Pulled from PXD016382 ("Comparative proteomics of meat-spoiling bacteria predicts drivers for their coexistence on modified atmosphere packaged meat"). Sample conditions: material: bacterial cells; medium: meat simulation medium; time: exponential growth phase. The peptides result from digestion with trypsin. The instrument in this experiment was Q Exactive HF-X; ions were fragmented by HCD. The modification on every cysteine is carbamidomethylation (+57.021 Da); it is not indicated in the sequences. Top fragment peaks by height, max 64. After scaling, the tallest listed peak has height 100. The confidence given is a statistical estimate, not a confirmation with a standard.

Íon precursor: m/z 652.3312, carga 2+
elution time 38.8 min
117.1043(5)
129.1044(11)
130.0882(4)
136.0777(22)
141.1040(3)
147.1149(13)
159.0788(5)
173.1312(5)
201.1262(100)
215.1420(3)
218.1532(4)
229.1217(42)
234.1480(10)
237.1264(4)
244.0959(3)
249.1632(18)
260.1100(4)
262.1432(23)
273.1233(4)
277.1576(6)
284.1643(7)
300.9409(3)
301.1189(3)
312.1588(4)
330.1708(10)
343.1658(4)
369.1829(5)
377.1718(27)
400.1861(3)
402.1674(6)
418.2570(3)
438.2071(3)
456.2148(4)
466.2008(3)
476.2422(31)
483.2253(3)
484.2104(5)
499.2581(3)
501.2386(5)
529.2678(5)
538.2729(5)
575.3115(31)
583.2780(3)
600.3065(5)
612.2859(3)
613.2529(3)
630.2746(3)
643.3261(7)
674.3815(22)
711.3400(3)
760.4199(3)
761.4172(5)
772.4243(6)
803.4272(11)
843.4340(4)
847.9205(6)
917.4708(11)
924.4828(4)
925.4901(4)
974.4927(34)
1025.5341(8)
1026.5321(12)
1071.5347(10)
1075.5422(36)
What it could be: {"DLTGNEVVVDDK": "99%"}
PTMs: none
Theoretical neutral mass: 1302.6303 Da
Error: +13.4 ppm
Share of listed intensity explained: 73%
Cleavages seen: 10 of 11
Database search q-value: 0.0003
Protein: Putative hemin transport system permease protein HrtB (BTBSAS_10223, A0A1D2KZ04)
Position in protein: 130-141
Species: Brochothrix thermosphacta
Measured neutral mass: 1302.648 Da
Matched peaks:
129.1044: y1-H2O
130.0882: y1-NH3
147.1149: y1
159.0788: internal TG
201.1262: a2
215.1420: internal LT
229.1217: b2
244.0959: internal NE
262.1432: y2
273.1233: internal TGN
301.1189: internal GNE
312.1588: b3-H2O
330.1708: b3
343.1658: internal NEV
369.1829: b4-H2O
377.1718: y3
400.1861: internal GNEV
402.1674: internal TGNE
476.2422: y4
483.2253: b5-H2O
484.2104: b5-NH3
501.2386: b5
529.2678: y10-H2O²⁺
538.2729: y10²⁺
575.3115: y5
613.2529: b6-NH3
643.3261: p-H2O²⁺
674.3815: y6
711.3400: b7-H2O
803.4272: y7
917.4708: y8
974.4927: y9
1075.5422: y10